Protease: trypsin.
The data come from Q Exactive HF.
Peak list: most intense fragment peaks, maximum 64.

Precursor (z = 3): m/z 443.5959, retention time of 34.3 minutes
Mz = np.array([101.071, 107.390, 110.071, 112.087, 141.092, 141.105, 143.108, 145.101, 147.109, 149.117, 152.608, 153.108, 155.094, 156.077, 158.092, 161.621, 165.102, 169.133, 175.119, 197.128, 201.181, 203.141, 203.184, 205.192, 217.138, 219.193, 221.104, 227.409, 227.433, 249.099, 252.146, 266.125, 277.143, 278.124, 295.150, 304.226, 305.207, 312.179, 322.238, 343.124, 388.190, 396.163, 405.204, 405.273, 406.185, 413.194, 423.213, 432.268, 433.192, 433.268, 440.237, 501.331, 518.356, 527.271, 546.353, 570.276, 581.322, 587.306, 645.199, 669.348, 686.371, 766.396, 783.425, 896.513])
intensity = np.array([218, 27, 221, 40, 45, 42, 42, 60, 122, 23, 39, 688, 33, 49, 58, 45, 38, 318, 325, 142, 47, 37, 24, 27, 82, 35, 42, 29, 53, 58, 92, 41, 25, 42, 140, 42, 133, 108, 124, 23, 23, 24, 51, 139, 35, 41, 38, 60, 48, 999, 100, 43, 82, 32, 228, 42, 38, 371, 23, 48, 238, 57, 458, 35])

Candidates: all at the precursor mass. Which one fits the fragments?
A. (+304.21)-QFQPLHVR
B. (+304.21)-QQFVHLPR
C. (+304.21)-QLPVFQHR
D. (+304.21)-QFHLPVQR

Candidate C.

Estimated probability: 0.99
Assigned peaks: 175.119 = y1 | 312.179 = y2 | 440.237 = y3 | 587.306 = y4 | 686.371 = y5 | 783.425 = y6 | 896.513 = y7 | 433.268 = b1 | 546.353 = b2 | 158.092 = y1-NH3 | 295.150 = y2-NH3 | 423.213 = y3-NH3 | 570.276 = y4-NH3 | 669.348 = y5-NH3 | 766.396 = y6-NH3 | 405.273 = a1 | 518.356 = a2 | 169.133 = internal PV-CO | 197.128 = internal PV | 266.125 = internal QH | 413.194 = internal FQH | 101.071 = Q immonium | 110.071 = H immonium | 112.087 = R-NH3 immonium